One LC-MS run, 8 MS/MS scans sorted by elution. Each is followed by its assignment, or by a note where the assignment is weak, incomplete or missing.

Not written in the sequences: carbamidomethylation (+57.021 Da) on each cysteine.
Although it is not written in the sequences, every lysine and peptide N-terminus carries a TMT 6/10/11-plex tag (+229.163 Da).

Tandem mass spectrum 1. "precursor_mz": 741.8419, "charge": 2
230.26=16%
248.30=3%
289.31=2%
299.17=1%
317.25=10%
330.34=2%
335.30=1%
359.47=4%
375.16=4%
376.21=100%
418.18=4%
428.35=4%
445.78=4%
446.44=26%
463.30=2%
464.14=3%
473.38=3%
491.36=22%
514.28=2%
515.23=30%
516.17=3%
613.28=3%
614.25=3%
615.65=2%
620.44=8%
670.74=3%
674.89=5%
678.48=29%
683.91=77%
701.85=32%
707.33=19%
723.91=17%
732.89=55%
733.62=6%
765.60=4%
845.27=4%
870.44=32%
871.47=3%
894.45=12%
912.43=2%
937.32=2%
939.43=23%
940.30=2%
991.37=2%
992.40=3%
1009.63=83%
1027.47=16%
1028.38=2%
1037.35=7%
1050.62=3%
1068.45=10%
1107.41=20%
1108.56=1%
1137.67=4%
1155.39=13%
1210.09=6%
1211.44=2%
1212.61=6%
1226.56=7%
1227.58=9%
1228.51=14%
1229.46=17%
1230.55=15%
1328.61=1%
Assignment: SES[Phospho]YSEDK (prob. 99%)
PTMs: phosphorylation on S3
Calculated mass: 1481.6693 Da
Intensity explained: 63%
Species: Homo sapiens
Assignments: 376.21 is y1; 1009.63 is b7-H3PO4; 732.89 is p-H2O^2; 870.44 is y5; 515.23 is b3-H3PO4; 678.48 is b4-H3PO4; 446.44 is b2; 939.43 is y6-H3PO4; 491.36 is y2; 1107.41 is b7; 707.33 is y4; 894.45 is b6-H3PO4; 317.25 is b1; 1068.45 is y7-H3PO4; 620.44 is y3; 1037.35 is y6; 428.35 is b2-H2O; 418.18 is a2; 845.27 is b5-H2O; 765.60 is b5-H3PO4; 992.40 is b6; 871.47 is y5 M+1; 516.17 is b3-H3PO4 M+1; 473.38 is y2-H2O; 613.28 is b3; 940.30 is y6-H3PO4 M+1; 289.31 is a1; 1108.56 is b7 M+1

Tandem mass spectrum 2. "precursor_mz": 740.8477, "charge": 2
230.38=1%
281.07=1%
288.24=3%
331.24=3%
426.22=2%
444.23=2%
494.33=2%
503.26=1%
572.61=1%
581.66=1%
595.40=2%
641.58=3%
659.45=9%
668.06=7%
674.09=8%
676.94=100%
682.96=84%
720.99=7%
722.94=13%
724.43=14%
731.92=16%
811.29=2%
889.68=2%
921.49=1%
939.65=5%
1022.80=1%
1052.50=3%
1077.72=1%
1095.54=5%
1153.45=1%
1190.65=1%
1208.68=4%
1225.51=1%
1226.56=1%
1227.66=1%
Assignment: TYTESQSS[Phospho]LR (prob. 65%); TYTESQS[Phospho]SLR (prob. 35%)
Localization is not certain.
Species: Homo sapiens
Assignments (first sequence): 731.92 is p-H2O^2; 724.43 is b4; 659.45 is y6-H3PO4; 939.65 is b6; 1095.54 is b8-H3PO4; 1208.68 is b9-H3PO4; 288.24 is y2; 1052.50 is y9-H3PO4; 331.24 is b1; 595.40 is b3; 494.33 is b2; 444.23 is y4-H3PO4; 921.49 is b6-H2O

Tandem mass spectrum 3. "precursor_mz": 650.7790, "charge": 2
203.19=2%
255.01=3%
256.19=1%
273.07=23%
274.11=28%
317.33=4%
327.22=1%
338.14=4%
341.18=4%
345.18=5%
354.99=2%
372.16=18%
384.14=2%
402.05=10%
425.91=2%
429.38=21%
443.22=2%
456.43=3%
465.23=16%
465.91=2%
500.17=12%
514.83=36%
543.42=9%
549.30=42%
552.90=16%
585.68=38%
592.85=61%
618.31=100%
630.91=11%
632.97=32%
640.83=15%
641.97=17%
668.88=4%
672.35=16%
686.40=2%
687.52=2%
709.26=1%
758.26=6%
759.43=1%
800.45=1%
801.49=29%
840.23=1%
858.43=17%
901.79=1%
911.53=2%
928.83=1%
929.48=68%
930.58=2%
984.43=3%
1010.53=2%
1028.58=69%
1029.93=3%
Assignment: SPEEEGAVS[Phospho]S (prob. 60%); SPEEEGAVSS[Phospho] (prob. 35%)
Localization is not certain.
Species: Homo sapiens
Assignments (first sequence): 1028.58 is b8; 929.48 is b7; 801.49 is b5; 274.11 is y3-H3PO4; 273.07 is y2; 372.16 is y3; 641.97 is p-H2O^2; 858.43 is b6; 672.35 is b4; 500.17 is y5; 543.42 is b3; 758.26 is y7; 345.18 is y4-H3PO4; 317.33 is b1; 255.01 is y2-H2O; 984.43 is y9; 930.58 is b7 M+1; 911.53 is b7-H2O; 1010.53 is b8-H2O; 443.22 is y4; 759.43 is y7 M+1

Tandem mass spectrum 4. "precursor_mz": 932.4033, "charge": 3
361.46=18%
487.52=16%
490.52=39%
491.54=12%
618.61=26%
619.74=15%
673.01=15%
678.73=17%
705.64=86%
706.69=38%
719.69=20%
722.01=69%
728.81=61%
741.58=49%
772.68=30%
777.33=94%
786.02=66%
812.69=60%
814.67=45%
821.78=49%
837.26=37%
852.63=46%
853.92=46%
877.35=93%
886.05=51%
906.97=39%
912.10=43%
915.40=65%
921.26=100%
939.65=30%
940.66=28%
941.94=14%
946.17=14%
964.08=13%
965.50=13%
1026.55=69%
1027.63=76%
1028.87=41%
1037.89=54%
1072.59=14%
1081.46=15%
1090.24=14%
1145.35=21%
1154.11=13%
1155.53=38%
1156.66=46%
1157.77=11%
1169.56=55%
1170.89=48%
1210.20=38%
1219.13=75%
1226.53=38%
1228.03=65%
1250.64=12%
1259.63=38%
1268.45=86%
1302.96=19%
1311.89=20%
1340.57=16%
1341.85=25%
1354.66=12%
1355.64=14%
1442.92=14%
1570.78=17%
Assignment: AADS[Phospho]QNSGEGNTGAAESSFSQEVSR (prob. 80%); AADSQNS[Phospho]GEGNTGAAESSFSQEVSR (prob. 15%)
Localization is not certain.
Species: Homo sapiens
Assignments (first sequence): 705.64 is y6; 1026.55 is y9; 728.81 is y14^2; 1169.56 is b9; 852.63 is y7; 906.97 is y18^2; 490.52 is y4; 706.69 is y6 M+1; 1226.53 is b10 or y11; 939.65 is y8; 618.61 is y5; 719.69 is y14-H2O^2; 361.46 is y3; 487.52 is b3; 1340.57 is b11; 965.50 is b7-H2O; 1354.66 is y13; 491.54 is y4 M+1

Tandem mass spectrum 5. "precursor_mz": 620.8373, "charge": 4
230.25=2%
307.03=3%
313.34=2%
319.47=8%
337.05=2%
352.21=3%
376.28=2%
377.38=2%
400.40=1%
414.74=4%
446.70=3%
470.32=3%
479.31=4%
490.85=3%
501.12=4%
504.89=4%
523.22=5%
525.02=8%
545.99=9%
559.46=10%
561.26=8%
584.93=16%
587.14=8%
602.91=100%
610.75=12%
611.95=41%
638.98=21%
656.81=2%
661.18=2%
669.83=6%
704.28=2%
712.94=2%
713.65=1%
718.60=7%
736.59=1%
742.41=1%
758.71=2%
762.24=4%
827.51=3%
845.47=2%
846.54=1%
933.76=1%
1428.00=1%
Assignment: SLEQASLSPLGDRRPST[Phospho]K (prob. 50%); SLEQASLSPLGDRRPS[Phospho]TK (prob. 50%)
Localization is not certain.
Assignments (first sequence): 584.93 is y7^2; 559.46 is b3; 545.99 is y12^3; 718.60 is y10^2; 479.31 is y10^3; 762.24 is y11^2; 827.51 is b6-H2O; 656.81 is b11^2; 845.47 is b6; 376.28 is y1; 846.54 is b6 M+1

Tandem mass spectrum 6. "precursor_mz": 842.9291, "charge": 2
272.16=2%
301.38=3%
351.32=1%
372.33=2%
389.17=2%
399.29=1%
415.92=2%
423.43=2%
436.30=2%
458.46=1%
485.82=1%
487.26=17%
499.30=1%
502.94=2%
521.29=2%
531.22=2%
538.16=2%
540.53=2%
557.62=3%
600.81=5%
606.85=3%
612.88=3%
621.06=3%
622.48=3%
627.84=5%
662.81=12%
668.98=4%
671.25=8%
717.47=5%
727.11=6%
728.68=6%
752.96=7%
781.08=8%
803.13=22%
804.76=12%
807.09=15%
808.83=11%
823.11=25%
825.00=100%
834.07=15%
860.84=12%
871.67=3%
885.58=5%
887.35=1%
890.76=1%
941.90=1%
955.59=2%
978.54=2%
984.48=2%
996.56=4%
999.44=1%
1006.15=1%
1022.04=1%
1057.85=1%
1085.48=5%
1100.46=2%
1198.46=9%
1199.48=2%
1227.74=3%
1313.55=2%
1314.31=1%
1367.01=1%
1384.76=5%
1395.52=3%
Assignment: AADIAEALY[Phospho]SVPR (prob. 95%)
PTMs: phosphorylation on Y9
Calculated mass: 1683.8436 Da
Intensity explained: 22%
Assignments: 487.26 is b3; 834.07 is p-H2O^2; 1198.46 is y10; 671.25 is b5; 885.58 is y7; 1085.48 is y9; 1384.76 is y12; 996.56 is y8-H2O; 871.67 is b7; 301.38 is b1; 1227.74 is b9; 1395.52 is b11-H2O; 272.16 is y2; 1199.48 is y10 M+1; 372.33 is b2

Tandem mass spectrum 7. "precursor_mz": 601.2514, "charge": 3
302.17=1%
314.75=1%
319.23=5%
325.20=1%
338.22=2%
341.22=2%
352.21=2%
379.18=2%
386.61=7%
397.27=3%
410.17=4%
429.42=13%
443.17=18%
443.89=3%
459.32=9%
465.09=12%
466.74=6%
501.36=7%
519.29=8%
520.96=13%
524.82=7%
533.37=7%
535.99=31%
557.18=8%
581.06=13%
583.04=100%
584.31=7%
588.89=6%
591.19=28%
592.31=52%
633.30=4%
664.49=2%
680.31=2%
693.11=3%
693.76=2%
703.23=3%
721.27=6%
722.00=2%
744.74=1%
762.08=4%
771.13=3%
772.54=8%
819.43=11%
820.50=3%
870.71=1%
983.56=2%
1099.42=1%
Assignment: DNPFS[Phospho]LGES[Phospho]FGSR (prob. 90%)
PTMs: phosphorylation on S5 and phosphorylation on S9
Calculated mass: 1800.7324 Da
Intensity explained: 21%
Species: Homo sapiens
Assignments: 443.17 is b6-H3PO4^2; 520.96 is b7^2; 819.43 is y7; 459.32 is b2; 772.54 is b5-H3PO4; 501.36 is y9-H3PO4^2; 466.74 is y8^2; 319.23 is y3; 633.30 is y5; 410.17 is y7^2; 820.50 is y7 M+1; 983.56 is b6; 680.31 is y12-H3PO4^2; 1099.42 is y9

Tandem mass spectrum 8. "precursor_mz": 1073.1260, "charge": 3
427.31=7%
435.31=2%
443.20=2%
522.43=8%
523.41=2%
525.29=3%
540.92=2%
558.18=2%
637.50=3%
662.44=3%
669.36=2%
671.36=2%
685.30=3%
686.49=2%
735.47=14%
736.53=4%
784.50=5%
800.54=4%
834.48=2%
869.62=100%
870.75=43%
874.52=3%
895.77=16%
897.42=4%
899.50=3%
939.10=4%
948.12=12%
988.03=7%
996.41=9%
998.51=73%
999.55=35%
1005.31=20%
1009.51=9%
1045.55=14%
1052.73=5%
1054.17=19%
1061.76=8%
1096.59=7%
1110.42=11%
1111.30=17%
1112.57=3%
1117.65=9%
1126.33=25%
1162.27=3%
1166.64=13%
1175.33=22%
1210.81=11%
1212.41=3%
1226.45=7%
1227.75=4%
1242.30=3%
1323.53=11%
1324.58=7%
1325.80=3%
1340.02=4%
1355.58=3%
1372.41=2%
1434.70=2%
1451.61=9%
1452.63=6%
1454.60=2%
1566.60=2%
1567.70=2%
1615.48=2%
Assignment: AGS[Phospho]PLCNSNLQDS[Phospho]EEDIEPSYSLFR (prob. 99%)
PTMs: phosphorylation on S3 and phosphorylation on S13
Calculated mass: 3216.3563 Da
Intensity explained: 78%
Species: Homo sapiens
Assignments: 869.62 is y7; 998.51 is y8; 870.75 is y7 M+1; 999.55 is y8 M+1; 1126.33 is b18-H3PO4^2; 1175.33 is b18^2; 1005.31 is b16-H3PO4^2; 1054.17 is b16^2; 735.47 is b5; 948.12 is y15^2; 1210.81 is b9; 1323.53 is b10; 1110.42 is b17^2; 996.41 is b15^2; 1009.51 is b7; 1451.61 is b11; 522.43 is y4; 1061.76 is y17^2 or b17-H3PO4^2; 427.31 is b3-H3PO4; 1096.59 is b8; 1324.58 is b10 M+1; 1452.63 is b11 M+1; 736.53 is b5 M+1; 939.10 is y15-H2O^2; 1112.57 is b9-H3PO4; 1162.27 is y19^2; 685.30 is y5; 525.29 is b3; 637.50 is b5-H3PO4; 1242.30 is y20^2; 1355.58 is y11; 1566.60 is b12; 1567.70 is b12 M+1; 523.41 is y4 M+1; 435.31 is y3

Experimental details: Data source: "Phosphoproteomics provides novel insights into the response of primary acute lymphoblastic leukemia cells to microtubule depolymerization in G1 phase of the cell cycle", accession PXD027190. The sample material stems from Homo sapiens. Conditions of this sample: strain: ALL-5 primary acute lymphoblastic leukemia cells; material: cells (G1 phase, elutriated); health: acute lymphoblastic leukemia; medium: Iscove's Modified Dulbecco's Medium with supplements; extract: phosphopeptide enriched (TiO2 and Fe-NTA). Enzyme used for proteolysis: trypsin. Analysis was carried out on Orbitrap Fusion Lumos. Fragment tolerance: 0.5 m/z.